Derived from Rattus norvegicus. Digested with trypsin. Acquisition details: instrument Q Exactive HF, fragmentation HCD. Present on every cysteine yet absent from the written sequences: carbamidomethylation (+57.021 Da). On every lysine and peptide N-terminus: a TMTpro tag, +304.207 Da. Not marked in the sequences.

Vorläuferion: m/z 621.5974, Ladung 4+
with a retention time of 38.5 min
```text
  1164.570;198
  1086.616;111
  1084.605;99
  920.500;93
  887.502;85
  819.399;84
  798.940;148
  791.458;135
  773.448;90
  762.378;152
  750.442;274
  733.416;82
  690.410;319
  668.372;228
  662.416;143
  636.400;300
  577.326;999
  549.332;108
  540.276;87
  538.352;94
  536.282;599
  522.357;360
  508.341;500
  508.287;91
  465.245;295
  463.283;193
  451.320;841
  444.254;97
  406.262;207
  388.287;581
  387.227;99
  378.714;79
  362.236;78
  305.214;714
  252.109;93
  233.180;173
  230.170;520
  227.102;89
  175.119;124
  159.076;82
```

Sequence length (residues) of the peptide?
It contains 14 residues.

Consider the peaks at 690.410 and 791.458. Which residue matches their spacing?
Observed 101.048, residue mass 101.048, matched to threonine (T).

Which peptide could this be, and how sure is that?
TGNLTEEDKHNNAK
Confidence: near certain, 99%

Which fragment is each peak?
451.320: y1
522.357: y2
636.400: y3
750.442: y4
887.502: y5
444.254: y5++
406.262: b1
463.283: b2
577.326: b3
690.410: b4
791.458: b5
920.500: b6
1164.570: b8
798.940: b9++
733.416: y4-NH3
773.448: b5-H2O
549.332: a3
662.416: a4
252.109: internal-HN
305.214: tag ion